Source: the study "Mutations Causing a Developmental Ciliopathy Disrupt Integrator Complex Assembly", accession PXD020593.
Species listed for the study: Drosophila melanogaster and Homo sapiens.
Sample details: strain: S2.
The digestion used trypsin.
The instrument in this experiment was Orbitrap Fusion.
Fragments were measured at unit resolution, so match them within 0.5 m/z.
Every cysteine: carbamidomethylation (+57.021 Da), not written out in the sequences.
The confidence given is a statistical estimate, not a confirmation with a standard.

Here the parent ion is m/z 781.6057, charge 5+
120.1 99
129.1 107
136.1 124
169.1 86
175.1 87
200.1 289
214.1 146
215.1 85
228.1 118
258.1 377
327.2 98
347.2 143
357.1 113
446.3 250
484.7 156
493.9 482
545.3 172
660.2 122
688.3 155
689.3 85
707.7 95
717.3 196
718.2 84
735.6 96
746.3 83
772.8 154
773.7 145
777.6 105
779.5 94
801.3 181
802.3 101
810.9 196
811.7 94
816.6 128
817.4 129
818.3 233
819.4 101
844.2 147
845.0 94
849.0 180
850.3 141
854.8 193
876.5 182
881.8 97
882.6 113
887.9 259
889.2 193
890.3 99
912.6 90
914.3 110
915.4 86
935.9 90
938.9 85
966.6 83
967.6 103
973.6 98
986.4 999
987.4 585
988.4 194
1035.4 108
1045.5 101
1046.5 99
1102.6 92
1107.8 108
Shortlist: {"SGIVNIEDSGDKCQVVSVHKPGFHLTIPATGDVVTAR": "99%"}
Theoretical neutral mass: 3902.9949 Da
Cleavages seen: 13 of 36
Taxon: Drosophila melanogaster
Measured neutral mass: 3902.992 Da
Assigned peaks: 175.1 y1, 347.2 y3, 446.3 y4, 545.3 y5, 660.2 y6, 717.3 y7, 818.3 y8, 986.4 y10, 493.9 y10++, 876.5 y17++, 1102.6 y21++, 258.1 b3, 357.1 b4, 688.3 b13++, 228.1 y2-H2O, 120.1 immonium F, 718.2 y7 M+1, 819.4 y8 M+1, 987.4 y10 M+1